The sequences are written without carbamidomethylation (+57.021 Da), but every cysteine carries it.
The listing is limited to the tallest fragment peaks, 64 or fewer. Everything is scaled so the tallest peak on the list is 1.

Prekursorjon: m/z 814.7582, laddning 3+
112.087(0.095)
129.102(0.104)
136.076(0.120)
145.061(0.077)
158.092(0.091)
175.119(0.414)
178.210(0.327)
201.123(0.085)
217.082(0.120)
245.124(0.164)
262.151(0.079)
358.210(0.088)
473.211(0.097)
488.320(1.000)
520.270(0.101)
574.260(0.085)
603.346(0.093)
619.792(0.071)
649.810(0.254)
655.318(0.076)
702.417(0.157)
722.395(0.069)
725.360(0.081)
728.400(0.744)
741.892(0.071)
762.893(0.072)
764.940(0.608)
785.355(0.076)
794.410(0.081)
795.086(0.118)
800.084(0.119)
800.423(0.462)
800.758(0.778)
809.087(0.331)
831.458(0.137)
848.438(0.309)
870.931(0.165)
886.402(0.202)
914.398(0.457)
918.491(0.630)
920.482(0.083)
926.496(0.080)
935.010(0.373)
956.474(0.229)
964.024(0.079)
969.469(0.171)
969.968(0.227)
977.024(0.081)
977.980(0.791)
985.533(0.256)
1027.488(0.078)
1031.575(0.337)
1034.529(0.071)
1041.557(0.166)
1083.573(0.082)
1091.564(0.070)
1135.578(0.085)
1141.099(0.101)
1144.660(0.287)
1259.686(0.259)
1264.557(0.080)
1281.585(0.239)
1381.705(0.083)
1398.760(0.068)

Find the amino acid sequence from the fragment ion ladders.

Neutral mass 2441.253 Da (precursor m/z 814.7582, 3+).

y-ion ladder, read starting at the C-terminus, from H2O plus a proton (19.018):
y1 175.119: +156.101 = R
y2 262.151: +87.032 = S
y4 488.320: +226.169 = a mass that would fit L/I + L/I
y5 603.346: +115.026 = D
y6 702.417: +99.071 = V
y7 831.458: +129.041 = E
y8 918.491: +87.033 = S
y9 1031.575: +113.084 = L/I
y10 1144.660: +113.085 = L/I
y11 1259.686: +115.026 = D
Intact peptide (MH+) less the final y ion: 1182.57 = a stretch that the mass alone does not identify

b series (read from the N-terminus; start 1.007, a proton):
b 785.355: +784.348 = a stretch that the mass alone does not identify
b 914.398: +129.043 = E
b 1027.488: +113.090 = L/I

Given the precursor mass, the b ion at 1027.488 and the y ion at 1259.686 break bonds that are 156.09 apart: R

What the steps support is [gap 784.348]ELRDLLSEVD[gap 226.169]SR; they leave the rest open. Mass does not tell L from I, so L stands for either.

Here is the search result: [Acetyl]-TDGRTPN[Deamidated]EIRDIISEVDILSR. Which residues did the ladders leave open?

784.348: [Acetyl]-TDGRTPN[Deamidated], 784.335 by calculation
226.169: IL, 226.168 by calculation
The whole peptide comes to 2441.240 Da, against 2441.253 measured.

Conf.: very strong, 99%
Assignments:
mz,ion
112.087,Imm-R-NH3
158.092,y1-NH3
175.119,y1
201.123,internal IS
217.082,internal SE
245.124,y2-NH3
262.151,y2
358.210,y3-NH3
488.320,y4
603.346,y5
649.810,b11++
702.417,y6
762.893,b13++
764.940,y13++
785.355,b7
809.087,prec-NH3+++
831.458,y7
870.931,b15++
886.402,a8
914.398,b8
918.491,y8
926.496,y16-H2O++
969.469,b17-NH3++
969.968,b17-NH3++ iso1
977.024,y17-H2O++
977.980,b17++
1027.488,b9
1031.575,y9
1034.529,b18++
1083.573,y19-H2O++
1141.099,y20-H2O++
1144.660,y10
1259.686,y11
1281.585,b11-NH3
1398.760,y12-NH3